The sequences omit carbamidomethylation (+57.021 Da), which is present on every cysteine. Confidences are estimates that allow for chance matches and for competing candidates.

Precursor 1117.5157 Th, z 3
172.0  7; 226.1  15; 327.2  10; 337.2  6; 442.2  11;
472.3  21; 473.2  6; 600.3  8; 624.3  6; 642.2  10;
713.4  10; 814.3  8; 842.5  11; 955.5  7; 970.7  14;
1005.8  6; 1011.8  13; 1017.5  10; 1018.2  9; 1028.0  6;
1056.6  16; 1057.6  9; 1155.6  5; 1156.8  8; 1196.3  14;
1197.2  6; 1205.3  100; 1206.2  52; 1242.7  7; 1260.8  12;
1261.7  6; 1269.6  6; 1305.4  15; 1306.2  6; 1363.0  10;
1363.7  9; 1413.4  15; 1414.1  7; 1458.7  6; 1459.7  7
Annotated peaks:
472.3  y4
600.3  y5
713.4  y6
842.5  y7
955.5  y8
1056.6  y9
1242.7  y11
1458.7  y13
970.7  y18 2+
1028.0  y19 2+
1156.8  y22 2+
1205.3  y23 2+
1269.6  y24 2+
1305.4  y25 2+
1363.0  y26 2+
1413.4  y27 2+
1017.5  y29 3+
172.0  b2
1196.3  y23-H2O 2+
1260.8  y24-H2O 2+
1011.8  y29-H2O 3+ or y29-NH3 3+
473.2  y4 isotope
1057.6  y9 isotope
Assignment: GNEPQTDAEPGSIDSAADHSESVTLELQPAER - 99%
Modified residues: none; Molecular formula: C137H216N40O58; Calculated monoisotopic mass: 3349.5182 Da; Explained intensity: 65%; Bonds covered: 18 of 31; Protein match: demethylphylloquinone reductase (LOC101263978, A0A3Q7FJ59)

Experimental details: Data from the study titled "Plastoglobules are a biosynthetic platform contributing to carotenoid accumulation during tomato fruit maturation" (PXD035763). Taxon: Solanum lycopersicum. Plastoglobules isolated by sucrose gradient flotation, acetone precipitated, miST digestion with LysC/trypsin, SCX cleanup, nanoLC-MS/MS on Orbitrap Exploris 480. The sample: strain: Micro-Tom; material: fruit plastoglobules. The enzyme used for digestion was trypsin. What were the spectra measured on? Orbitrap Exploris 480. Fragment tolerance: 0.5 m/z.